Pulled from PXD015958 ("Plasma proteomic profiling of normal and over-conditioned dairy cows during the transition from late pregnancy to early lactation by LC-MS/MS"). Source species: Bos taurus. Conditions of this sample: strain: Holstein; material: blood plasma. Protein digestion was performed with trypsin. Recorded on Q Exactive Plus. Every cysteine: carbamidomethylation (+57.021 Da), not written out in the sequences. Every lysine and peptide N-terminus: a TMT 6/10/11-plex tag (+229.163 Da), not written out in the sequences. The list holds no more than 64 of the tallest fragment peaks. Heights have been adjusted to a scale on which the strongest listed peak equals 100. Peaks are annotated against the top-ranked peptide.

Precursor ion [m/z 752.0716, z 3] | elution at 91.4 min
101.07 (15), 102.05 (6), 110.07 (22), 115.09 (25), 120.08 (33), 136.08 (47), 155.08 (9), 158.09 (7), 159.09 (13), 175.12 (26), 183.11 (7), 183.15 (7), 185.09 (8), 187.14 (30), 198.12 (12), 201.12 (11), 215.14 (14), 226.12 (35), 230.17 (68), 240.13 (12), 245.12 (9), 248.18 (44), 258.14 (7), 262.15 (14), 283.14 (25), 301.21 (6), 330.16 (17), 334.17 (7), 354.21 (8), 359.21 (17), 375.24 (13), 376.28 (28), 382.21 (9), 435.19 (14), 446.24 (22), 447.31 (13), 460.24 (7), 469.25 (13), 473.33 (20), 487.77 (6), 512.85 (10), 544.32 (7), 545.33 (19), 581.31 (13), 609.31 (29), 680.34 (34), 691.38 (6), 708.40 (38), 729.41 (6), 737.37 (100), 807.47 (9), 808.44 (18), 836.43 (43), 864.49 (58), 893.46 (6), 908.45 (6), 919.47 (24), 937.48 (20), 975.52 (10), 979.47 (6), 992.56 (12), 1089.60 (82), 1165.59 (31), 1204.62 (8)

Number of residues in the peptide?
Length: 19 residues.

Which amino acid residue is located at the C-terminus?
Arginine, R.

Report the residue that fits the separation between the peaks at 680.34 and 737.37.
Gap 57.03: glycine (G), residue mass 57.02.

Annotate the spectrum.
imm Q (101.07) | imm E (102.05) | imm Y (136.08) | y1-NH3 (158.09) | y1 (175.12) | internal VT-H2O (183.11) | internal TL-CO (187.14) | internal PQ-CO (198.12) | internal VT (201.12) | internal TL (215.14) | internal PQ (226.12) | intact tag (230.17) | internal GVT-H2O (240.13) | y2-NH3 (245.12) | internal GVT (258.14) | y2 (262.15) | internal PQG (283.14) | internal TLD (330.16) | internal YGI (334.17) | b1 (359.21) | y3 (375.24) | internal PQGV (382.21) | b2 (446.24) | y9-H2O++ (487.77) | a3 (581.31) | b3 (609.31) | b4 (680.34) | y6-NH3 (691.38) | y6 (708.40) | b5 (737.37) | y7 (807.47) | a6 (808.44) | b6 (836.43) | y8 (864.49) | b7-H2O (919.47) | b7 (937.48) | y9-NH3 (975.52) | y9 (992.56) | y10 (1089.60) | b9 (1165.59) | y11 (1204.62)

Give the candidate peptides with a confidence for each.
ESYAGVTLDPQGVYGIISR
Confidence: 99%